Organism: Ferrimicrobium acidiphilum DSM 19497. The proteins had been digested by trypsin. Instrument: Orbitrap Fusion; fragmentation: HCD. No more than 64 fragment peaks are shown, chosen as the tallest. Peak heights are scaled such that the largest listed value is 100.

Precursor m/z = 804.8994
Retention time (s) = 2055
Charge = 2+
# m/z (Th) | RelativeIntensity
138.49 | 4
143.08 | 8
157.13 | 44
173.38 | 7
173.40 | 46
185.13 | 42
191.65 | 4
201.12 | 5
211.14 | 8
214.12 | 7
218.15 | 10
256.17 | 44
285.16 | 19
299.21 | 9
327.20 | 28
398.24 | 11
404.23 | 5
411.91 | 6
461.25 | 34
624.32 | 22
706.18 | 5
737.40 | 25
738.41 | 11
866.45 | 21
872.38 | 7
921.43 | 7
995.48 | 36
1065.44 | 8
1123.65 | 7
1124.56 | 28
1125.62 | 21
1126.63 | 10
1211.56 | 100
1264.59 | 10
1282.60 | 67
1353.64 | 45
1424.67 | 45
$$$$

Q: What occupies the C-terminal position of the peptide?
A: K, that is, lysine.

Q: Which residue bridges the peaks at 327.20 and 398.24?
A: gap=71.04; residue=alanine (A); residue mass=71.04

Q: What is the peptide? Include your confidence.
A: AIAAASEQ(+0.98)ELYGWAK [0.99]

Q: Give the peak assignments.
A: 143.08 internal AA, 157.13 a2, 185.13 b2, 201.12 y2-NH3, 214.12 internal AAA, 218.15 y2, 256.17 b3, 299.21 a4, 327.20 b4, 398.24 b5, 404.23 y3, 461.25 y4, 624.32 y5, 737.40 y6, 866.45 y7, 995.48 y8, 1211.56 y10, 1264.59 y11-H2O, 1282.60 y11, 1353.64 y12, 1424.67 y13

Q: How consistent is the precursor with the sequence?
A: Error +0.7 ppm vs. calculated m/z 804.8988.

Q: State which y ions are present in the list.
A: y2, y3, y4, y5, y6, y7, y8, y10, y11, y12 and y13.

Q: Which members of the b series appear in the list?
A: b2, b3, b4 and b5.